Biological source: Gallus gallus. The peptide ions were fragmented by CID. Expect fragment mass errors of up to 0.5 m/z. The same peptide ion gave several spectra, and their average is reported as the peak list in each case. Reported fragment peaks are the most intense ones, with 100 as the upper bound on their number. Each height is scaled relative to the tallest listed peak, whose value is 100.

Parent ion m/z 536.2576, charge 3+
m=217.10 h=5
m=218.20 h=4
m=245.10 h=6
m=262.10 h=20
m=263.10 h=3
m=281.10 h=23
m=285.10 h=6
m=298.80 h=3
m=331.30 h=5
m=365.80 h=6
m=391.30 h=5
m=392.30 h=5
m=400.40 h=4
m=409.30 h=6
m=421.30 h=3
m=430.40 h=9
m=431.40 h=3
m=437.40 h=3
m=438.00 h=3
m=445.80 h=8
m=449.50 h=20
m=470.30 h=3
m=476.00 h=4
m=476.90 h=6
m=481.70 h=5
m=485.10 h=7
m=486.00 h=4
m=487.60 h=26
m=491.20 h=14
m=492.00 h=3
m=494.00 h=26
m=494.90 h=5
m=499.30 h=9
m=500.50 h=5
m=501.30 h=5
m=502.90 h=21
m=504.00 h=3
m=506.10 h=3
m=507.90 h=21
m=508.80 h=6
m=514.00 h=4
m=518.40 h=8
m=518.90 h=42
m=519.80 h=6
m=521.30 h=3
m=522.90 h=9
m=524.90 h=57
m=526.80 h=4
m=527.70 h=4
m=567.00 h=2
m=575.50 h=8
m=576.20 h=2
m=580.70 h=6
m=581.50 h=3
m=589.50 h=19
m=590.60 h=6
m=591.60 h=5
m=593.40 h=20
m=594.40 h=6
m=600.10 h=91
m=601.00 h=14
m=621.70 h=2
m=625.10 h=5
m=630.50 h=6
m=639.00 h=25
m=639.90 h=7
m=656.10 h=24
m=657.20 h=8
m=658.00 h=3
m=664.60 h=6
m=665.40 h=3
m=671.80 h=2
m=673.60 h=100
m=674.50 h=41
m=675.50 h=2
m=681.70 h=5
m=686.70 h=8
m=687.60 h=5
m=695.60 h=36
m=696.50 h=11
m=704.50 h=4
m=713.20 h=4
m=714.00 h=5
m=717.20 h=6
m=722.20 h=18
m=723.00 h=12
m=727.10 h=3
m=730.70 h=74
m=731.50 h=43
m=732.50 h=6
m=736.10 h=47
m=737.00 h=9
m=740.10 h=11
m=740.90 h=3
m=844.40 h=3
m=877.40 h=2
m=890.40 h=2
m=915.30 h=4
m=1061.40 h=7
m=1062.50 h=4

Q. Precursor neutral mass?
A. The m/z less the proton mass (1.00728), all multiplied by 3, is 1605.751 Da.

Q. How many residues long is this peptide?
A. 13 residues long.

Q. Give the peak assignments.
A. y3 +LAK = 331.30; y4 +V = 430.40; y5 +Y = 593.40; y7 +C(cam)H = 890.40; y7^2 = 445.80; y8^2 +N = 502.90; y10^2 +HG = 600.10; y11^2 +F = 673.60; y11^3 = 449.50; b2 +FN = 262.10; b3 +F = 409.30; b6 +HGN = 717.20; b7 +C(cam) = 877.40; b8^2 +H = 507.90; b9^2 +Y = 589.50; b10^2 +V = 639.00; b11^2 +L = 695.60; y12^3 or b12^3 = 487.60; y4 iso1 = 431.40; y5 iso1 = 594.40

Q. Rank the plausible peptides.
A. FNFHGNC(cam)HYVLAK (99%)

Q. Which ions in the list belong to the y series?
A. y3, y4, y5, y7, y8, y10 and y11.

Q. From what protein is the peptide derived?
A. Mucin-5B (MUC5B, Q98UI9), residues 416 to 428.